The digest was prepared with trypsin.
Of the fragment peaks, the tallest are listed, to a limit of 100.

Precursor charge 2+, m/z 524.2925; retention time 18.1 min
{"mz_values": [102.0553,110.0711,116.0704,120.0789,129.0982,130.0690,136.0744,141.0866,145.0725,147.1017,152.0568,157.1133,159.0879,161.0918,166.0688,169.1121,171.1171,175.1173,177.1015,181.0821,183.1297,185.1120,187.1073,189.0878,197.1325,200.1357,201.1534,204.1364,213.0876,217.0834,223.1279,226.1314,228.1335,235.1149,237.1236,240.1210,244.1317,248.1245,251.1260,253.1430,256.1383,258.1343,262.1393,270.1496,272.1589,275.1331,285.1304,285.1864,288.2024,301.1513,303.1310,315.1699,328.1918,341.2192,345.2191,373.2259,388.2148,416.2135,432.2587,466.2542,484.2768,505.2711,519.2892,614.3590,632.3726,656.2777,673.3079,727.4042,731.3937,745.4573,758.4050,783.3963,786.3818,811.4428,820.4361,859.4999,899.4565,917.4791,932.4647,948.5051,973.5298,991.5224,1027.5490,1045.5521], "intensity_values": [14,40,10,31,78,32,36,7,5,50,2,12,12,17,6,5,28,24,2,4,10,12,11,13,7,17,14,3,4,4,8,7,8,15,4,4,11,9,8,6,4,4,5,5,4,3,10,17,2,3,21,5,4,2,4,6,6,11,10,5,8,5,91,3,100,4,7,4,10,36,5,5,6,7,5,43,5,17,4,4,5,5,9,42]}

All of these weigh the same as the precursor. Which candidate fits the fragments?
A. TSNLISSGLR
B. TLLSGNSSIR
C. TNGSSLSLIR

The answer is A. The number of matched b and y ions is 12 for A, 2 for B and 2 for C.

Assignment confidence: 99%
Annotated peaks:
161.09 → a2
175.12 → y1
189.09 → b2
275.13 → a3
288.20 → y2
303.13 → b3
328.19 → y3-NH3
341.22 → NLI internal
345.22 → y3
373.23 → y7++
416.21 → b4
432.26 → y4
519.29 → y5
614.36 → y6-H2O
632.37 → y6
745.46 → y7
859.50 → y8